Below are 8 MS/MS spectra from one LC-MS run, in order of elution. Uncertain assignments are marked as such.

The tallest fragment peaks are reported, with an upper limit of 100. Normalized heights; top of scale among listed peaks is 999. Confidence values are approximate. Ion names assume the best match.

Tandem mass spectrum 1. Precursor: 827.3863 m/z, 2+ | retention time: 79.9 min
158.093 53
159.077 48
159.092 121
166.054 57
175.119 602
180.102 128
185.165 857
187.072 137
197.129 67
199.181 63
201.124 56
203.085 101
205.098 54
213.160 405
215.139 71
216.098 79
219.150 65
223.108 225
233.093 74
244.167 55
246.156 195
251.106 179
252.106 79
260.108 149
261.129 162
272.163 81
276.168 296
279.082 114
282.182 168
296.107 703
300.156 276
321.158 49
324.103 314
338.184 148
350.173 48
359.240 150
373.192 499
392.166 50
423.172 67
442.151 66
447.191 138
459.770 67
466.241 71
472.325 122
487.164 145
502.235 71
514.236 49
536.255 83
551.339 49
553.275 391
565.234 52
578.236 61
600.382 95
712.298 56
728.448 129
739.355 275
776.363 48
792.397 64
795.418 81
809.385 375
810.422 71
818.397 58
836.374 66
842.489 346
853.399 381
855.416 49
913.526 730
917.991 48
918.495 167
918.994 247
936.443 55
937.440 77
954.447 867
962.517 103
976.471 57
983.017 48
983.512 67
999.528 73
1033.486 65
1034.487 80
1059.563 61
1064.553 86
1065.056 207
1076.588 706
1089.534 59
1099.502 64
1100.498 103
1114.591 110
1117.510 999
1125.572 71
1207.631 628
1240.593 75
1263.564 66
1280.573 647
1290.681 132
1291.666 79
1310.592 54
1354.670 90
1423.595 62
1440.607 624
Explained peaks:
- 158.093: y1-NH3
- 159.092: W immonium
- 175.119: y1
- 185.165: a2
- 213.160: b2
- 216.098: TN internal
- 260.108: VC[+57.0215] internal
- 296.107: C[+57.0215]Y-CO internal
- 321.158: y2-NH3
- 324.103: C[+57.0215]Y internal
- 338.184: y2
- 373.192: b3
- 423.172: VC[+57.0215]Y internal
- 466.241: y3
- 487.164: C[+57.0215]YY internal
- 536.255: b4
- 553.275: y4
- 712.298: y10-NH3++
- 739.355: y5
- 836.374: y6-NH3
- 853.399: y6
- 936.443: y7-H2O
- 937.440: y7-H2O isotope
- 954.447: y7
- 1099.502: y8-H2O
- 1100.498: b8
- 1117.510: y8
- 1280.573: y9
- 1440.607: y10
Hits:
1. IVC[+57.0215]YYTNWSQYR picked at isotope +1 (0.99)
Molecular formula: C76H105N19O21S; Intensity explained: 49%; Bond coverage: 10 of 11; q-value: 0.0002

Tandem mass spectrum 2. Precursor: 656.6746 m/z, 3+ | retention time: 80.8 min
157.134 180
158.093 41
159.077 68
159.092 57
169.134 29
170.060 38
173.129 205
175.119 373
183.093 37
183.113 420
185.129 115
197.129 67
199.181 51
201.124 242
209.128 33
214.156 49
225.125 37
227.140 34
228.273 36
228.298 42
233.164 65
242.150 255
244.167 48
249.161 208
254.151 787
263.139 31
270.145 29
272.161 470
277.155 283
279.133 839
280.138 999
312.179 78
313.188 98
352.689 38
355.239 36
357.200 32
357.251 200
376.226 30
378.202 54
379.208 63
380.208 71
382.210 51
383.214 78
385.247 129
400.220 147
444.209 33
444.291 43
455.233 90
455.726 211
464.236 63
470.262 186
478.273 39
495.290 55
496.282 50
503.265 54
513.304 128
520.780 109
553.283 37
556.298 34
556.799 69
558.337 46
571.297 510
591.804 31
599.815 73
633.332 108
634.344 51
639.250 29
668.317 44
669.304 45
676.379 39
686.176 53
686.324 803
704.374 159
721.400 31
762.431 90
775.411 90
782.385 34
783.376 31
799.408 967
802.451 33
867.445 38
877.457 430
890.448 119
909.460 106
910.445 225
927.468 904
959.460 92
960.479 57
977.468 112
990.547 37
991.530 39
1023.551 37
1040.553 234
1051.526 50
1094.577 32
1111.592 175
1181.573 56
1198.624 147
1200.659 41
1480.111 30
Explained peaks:
- 158.093: y1-NH3
- 175.119: y1
- 352.689: b6++
- 355.239: b3
- 379.208: b7-H2O++
- 444.291: y4
- 558.337: y5
- 633.332: b5
- 676.379: a6
- 704.374: b6
- 762.431: y7
- 775.411: b7
- 877.457: y8
- 890.448: b8
- 959.460: b9-H2O
- 977.468: b9
- 990.547: y9
Hits:
1. RVVDYAADSIN[+0.9840]GFNAVVR picked at isotope +1 (0.85)
Molecular formula: C86H135N25O28; Intensity explained: 13%; Bond coverage: 11 of 17

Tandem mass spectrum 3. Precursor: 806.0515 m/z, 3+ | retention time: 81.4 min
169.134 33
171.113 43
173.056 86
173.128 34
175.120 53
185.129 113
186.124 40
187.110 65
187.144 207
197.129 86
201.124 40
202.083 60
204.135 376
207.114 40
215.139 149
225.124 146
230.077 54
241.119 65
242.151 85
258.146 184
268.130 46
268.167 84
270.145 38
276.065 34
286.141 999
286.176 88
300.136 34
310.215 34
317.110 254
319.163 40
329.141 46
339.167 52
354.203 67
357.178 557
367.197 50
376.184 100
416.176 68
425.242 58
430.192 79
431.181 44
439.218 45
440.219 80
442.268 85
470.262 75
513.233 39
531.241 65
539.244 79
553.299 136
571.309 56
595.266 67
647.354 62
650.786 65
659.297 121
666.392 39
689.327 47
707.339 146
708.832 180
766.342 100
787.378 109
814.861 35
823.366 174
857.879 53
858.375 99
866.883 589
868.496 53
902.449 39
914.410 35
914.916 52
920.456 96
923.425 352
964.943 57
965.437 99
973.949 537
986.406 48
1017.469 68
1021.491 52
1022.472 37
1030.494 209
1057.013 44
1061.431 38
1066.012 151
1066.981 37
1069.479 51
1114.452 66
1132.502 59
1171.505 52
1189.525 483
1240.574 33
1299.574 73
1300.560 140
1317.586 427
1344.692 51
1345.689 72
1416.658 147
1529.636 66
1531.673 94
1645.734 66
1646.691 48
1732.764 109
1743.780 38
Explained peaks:
- 171.113: GL internal
- 173.056: b2
- 173.128: LS-CO internal
- 185.129: LA internal
- 186.124: y2-H2O
- 187.110: y2-NH3
- 187.144: LT-CO internal
- 197.129: LT-H2O internal
- 201.124: LS internal
- 202.083: SN internal
- 204.135: y2
- 215.139: LT internal
- 230.077: ND internal
- 242.151: GLA internal
- 258.146: a3
- 268.130: b3-H2O
- 268.167: ALT-H2O internal
- 286.141: b3
- 286.176: ALT internal
- 317.110: SND internal
- 319.163: y3
- 339.167: b4-H2O
- 357.178: b4
- 376.184: y4
- 416.176: SNDV internal
- 430.192: LSND internal
- 442.268: a5
- 470.262: b5
- 539.244: y5
- 553.299: b6-H2O
- 571.309: b6
- 595.266: y12++
- 650.786: y13-NH3++
- 659.297: y13++
- 689.327: y7-H2O
- 707.339: y7
- 708.832: y14++
- 766.342: y15++
- 814.861: y16-NH3++
- 823.366: y16++
- 857.879: y17-H2O++
- 858.375: y17-NH3++
- 866.883: y17++
- 902.449: y9-H2O
- 914.410: y18-H2O++
- 914.916: y18-NH3++
- 920.456: y9
- 923.425: y18++
- 964.943: y19-H2O++
- 965.437: y19-NH3++
- 973.949: y19++
- 1017.469: y10
- 1021.491: y20-H2O++
- 1030.494: y20++
- 1057.013: y21-H2O++
- 1066.012: y21++
- 1132.502: y11
- 1171.505: y12-H2O
- 1189.525: y12
- 1299.574: y13-H2O
- 1300.560: y13-NH3
- 1317.586: y13
- 1416.658: y14
- 1531.673: y15
- 1645.734: y16
- 1732.764: y17
Hits:
1. DGLALTLSNDVQGDD[-18.0106]GRPAYGDGK (0.75)
2. DGLALTLSNDVQGD[-18.0106]DGRPAYGDGK (0.15)
Same sequence; the site is what is uncertain.

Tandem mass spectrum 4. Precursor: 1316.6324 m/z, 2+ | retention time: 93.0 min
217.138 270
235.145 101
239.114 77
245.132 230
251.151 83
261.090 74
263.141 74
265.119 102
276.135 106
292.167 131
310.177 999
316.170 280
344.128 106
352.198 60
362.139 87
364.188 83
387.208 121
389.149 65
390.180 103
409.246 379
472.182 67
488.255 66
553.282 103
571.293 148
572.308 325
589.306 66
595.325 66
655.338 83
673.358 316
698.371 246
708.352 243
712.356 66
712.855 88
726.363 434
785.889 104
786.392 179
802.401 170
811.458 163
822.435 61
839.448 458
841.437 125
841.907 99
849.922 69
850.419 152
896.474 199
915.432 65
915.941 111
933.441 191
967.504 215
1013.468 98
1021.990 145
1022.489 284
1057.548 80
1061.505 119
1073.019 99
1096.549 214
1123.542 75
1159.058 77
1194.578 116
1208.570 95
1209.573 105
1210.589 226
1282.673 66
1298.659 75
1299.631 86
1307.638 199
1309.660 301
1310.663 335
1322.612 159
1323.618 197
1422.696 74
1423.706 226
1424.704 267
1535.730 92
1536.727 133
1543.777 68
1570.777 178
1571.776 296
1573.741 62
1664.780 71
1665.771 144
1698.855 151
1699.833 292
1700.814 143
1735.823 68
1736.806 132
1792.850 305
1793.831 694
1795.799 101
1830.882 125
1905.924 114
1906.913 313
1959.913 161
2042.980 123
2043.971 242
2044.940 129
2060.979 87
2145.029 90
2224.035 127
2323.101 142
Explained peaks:
- 217.138: a2
- 235.145: YV-CO internal
- 239.114: TH internal
- 245.132: b2
- 251.151: HL internal
- 263.141: YV internal
- 265.119: TY internal
- 276.135: FQ internal
- 292.167: y2-H2O
- 310.177: y2
- 316.170: b3
- 364.188: TYV internal
- 387.208: b4
- 409.246: y3
- 488.255: b5
- 571.293: b6-H2O
- 572.308: y4
- 589.306: b6
- 655.338: b13++
- 673.358: y5
- 698.371: a7
- 708.352: b7-H2O
- 712.855: b14++
- 726.363: b7
- 786.392: b15++
- 802.401: y6
- 811.458: a8
- 839.448: b8
- 841.907: b16-NH3++
- 850.419: b16++
- 896.474: b9
- 915.432: y7-H2O
- 915.941: b17++
- 933.441: y7
- 967.504: b10
- 1013.468: y17-H2O++
- 1021.990: b19-H2O++
- 1022.489: y17++
- 1061.505: y8
- 1073.019: y18++
- 1096.549: b11
- 1123.542: y19++
- 1159.058: y20++
- 1194.578: y21++
- 1208.570: y9
- 1209.573: y9 isotope
- 1210.589: b12
- 1307.638: precursor-H2O++
- 1309.660: b13
- 1310.663: b13 isotope
- 1323.618: y10
- 1422.696: y11
- 1424.704: b14
- 1536.727: y12
- 1543.777: a15
- 1571.776: b15
- 1665.771: y13
- 1699.833: b16
- 1736.806: y14
- 1793.831: y15
- 1830.882: b17
- 1906.913: y16
- 1959.913: b18
- 2042.980: b19-H2O
- 2043.971: y17
- 2060.979: b19
- 2145.029: y18
- 2224.035: b20
- 2323.101: b21
Hits:
1. MLAATTHLGAENVN[+0.9840]FQMETYVYK (0.95)
Molecular formula: C117H178N28O37S2; Intensity explained: 80%; Bond coverage: 20 of 22; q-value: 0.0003

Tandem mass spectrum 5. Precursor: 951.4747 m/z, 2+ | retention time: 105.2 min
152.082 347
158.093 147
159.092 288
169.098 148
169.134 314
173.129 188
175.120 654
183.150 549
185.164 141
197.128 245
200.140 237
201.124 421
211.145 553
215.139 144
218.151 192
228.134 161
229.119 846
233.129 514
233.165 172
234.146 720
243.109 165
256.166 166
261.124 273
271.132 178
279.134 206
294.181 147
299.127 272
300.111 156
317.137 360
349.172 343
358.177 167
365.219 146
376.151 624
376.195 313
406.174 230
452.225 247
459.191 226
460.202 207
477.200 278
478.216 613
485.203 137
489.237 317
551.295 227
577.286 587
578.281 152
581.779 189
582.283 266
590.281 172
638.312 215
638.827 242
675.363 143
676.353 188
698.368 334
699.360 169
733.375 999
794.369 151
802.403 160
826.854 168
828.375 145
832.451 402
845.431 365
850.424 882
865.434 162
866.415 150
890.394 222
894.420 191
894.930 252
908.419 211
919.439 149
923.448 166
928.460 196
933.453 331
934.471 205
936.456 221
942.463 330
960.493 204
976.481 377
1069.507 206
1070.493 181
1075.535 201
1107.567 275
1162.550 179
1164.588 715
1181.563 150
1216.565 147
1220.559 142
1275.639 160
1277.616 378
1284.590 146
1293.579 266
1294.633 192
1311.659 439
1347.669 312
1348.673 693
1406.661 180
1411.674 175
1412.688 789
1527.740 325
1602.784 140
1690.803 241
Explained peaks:
- 183.150: a2
- 211.145: b2
- 234.146: y2
- 256.166: VGV internal
- 349.172: y3
- 376.151: PYD internal
- 460.202: y4-H2O
- 477.200: PYDT internal
- 478.216: y4
- 489.237: b4
- 577.286: y5
- 590.281: b5
- 676.353: y6
- 733.375: y7
- 794.369: b7
- 832.451: y8
- 894.420: y16++
- 894.930: y16++ isotope
- 923.448: b8-H2O
- 942.463: precursor-NH3++
- 960.493: y9
- 1069.507: b9
- 1107.567: y10
- 1164.588: y11
- 1294.633: y12-NH3
- 1311.659: y12
- 1412.688: y13
- 1527.740: y14
- 1690.803: y15
Hits:
1. LPYDTFGFQVGVVEDSK picked at isotope +1 (0.99)
Molecular formula: C88H129N19O28; Intensity explained: 39%; Bond coverage: 15 of 16; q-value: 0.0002

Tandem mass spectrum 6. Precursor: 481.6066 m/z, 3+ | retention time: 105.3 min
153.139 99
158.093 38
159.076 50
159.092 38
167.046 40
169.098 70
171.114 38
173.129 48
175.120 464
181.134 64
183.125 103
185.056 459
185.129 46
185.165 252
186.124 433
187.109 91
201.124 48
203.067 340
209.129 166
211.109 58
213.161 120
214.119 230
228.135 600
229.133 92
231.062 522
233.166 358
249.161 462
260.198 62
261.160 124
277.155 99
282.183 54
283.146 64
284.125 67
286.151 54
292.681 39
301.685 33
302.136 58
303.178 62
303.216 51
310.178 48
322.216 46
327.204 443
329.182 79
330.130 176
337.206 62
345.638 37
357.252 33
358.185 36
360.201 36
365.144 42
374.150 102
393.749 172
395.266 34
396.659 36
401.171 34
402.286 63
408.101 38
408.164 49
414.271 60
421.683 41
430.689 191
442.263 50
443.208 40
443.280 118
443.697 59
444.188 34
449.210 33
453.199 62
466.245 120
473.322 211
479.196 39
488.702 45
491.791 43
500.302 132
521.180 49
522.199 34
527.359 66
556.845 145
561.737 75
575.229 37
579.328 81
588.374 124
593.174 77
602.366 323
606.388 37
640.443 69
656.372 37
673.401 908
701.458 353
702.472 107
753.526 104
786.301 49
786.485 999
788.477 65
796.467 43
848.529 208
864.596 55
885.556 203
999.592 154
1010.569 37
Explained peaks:
- 158.093: y1-NH3
- 171.114: AV internal
- 175.120: y1
- 185.129: LA internal
- 185.165: VL-CO internal
- 186.124: NV-CO internal
- 203.067: a2
- 213.161: VL internal
- 214.119: NV internal
- 228.135: LN internal
- 231.062: b2
- 292.681: y5-H2O++
- 301.685: y5++
- 302.136: a3
- 303.216: y2
- 327.204: VLN internal
- 330.130: b3
- 337.206: y6++
- 393.749: y7++
- 402.286: y3
- 443.208: b4
- 443.280: y8++
- 473.322: y4
- 491.791: y9-NH3++
- 500.302: y9++
- 556.845: y10++
- 602.366: y5
- 606.388: y11++
- 656.372: y6-NH3
- 673.401: y6
- 786.485: y7
- 885.556: y8
- 999.592: y9
Hits:
1. DDVLNVLAEAVKR picked at isotope +1 (0.99)
Molecular formula: C62H108N18O21; Intensity explained: 56%; Bond coverage: 11 of 12; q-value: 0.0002

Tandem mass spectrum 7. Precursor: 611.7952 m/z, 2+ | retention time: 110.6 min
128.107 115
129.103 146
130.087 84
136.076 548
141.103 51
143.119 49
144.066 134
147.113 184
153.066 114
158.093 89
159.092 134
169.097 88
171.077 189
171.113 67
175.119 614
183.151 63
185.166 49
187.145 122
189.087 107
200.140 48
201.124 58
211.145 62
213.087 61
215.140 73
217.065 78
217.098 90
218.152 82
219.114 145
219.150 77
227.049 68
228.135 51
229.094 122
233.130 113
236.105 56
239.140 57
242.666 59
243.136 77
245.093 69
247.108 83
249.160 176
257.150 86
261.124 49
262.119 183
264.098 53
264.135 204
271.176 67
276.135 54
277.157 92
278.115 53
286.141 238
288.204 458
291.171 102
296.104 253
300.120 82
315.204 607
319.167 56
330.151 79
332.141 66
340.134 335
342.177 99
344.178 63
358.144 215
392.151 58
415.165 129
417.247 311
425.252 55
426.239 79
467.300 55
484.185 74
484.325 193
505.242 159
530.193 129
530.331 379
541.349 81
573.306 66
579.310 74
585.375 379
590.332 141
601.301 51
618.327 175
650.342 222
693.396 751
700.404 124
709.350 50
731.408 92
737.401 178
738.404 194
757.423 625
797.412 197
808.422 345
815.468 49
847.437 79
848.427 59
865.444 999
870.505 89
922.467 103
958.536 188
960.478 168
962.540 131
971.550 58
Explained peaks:
- 136.076: Y immonium
- 158.093: y1-NH3
- 175.119: y1
- 217.065: a2
- 227.049: b2-H2O
- 271.176: y2-NH3
- 286.141: LGD internal
- 288.204: y2
- 330.151: a3
- 340.134: b3-H2O
- 358.144: b3
- 415.165: b4
- 417.247: y3
- 530.193: b5
- 530.331: y4
- 693.396: y5
- 808.422: y6
- 847.437: y7-H2O
- 865.444: y7
Hits:
1. C[+39.9949]TLGDYLELR (0.75)

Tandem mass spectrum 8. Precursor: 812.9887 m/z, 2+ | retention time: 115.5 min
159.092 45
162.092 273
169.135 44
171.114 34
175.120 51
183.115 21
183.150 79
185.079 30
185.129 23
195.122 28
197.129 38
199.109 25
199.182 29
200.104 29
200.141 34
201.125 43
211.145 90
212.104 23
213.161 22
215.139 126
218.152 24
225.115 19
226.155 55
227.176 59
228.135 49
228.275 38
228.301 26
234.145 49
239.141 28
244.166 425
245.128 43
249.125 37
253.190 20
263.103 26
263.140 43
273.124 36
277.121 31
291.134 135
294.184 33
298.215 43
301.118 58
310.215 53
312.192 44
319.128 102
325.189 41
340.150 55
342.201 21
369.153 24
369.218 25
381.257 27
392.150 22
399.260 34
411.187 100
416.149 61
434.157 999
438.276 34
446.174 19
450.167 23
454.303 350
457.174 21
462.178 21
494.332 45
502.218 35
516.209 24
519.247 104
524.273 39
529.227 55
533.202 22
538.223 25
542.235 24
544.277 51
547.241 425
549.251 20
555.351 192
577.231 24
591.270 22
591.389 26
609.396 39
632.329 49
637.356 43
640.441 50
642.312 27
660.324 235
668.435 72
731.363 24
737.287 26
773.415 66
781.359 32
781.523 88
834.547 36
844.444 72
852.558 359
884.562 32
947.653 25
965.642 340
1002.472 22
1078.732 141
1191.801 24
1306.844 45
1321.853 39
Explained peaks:
- 162.092: a1
- 171.114: TP-CO internal
- 183.150: PL-CO internal
- 185.129: IA internal
- 197.129: LT-H2O internal
- 199.109: TP internal
- 199.182: LL-CO internal
- 211.145: PL internal
- 215.139: LT internal
- 226.155: y2-H2O
- 227.176: LL internal
- 244.166: y2
- 291.134: a2
- 294.184: LTP-H2O internal
- 298.215: LIA internal
- 301.118: b2-H2O
- 312.192: LTP internal
- 319.128: b2
- 342.201: DLL internal
- 399.260: ALLT internal
- 416.149: b3-H2O
- 434.157: b3
- 454.303: y4
- 519.247: a4
- 529.227: b4-H2O
- 547.241: b4
- 555.351: y5
- 632.329: a5
- 642.312: b5-H2O
- 660.324: b5
- 668.435: y6
- 773.415: b6
- 781.523: y7
- 834.547: y8-H2O
- 844.444: b7
- 852.558: y8
- 965.642: y9
- 1078.732: y10
- 1191.801: y11
- 1306.844: y12
Hits:
1. [+42.0106]-FEDLLIALLTPLPK (0.85)
Molecular formula: C79H129N15O21; Intensity explained: 73%; Bond coverage: 10 of 13; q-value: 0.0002

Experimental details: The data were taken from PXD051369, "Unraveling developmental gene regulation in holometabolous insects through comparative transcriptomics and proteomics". Taxon: Bombyx mori. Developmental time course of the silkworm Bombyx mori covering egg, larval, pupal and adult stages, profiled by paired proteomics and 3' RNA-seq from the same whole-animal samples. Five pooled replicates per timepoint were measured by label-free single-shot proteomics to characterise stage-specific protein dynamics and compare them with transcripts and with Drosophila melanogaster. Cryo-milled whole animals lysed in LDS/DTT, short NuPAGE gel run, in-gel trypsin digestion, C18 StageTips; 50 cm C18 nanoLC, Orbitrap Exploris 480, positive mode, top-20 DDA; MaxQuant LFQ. Recorded for this sample: material: whole animal; time: pupa, day 3 post-pupation; stage: pupa. Digest: trypsin. Peptides were fragmented with HCD and the spectra were recorded on Orbitrap Exploris 480.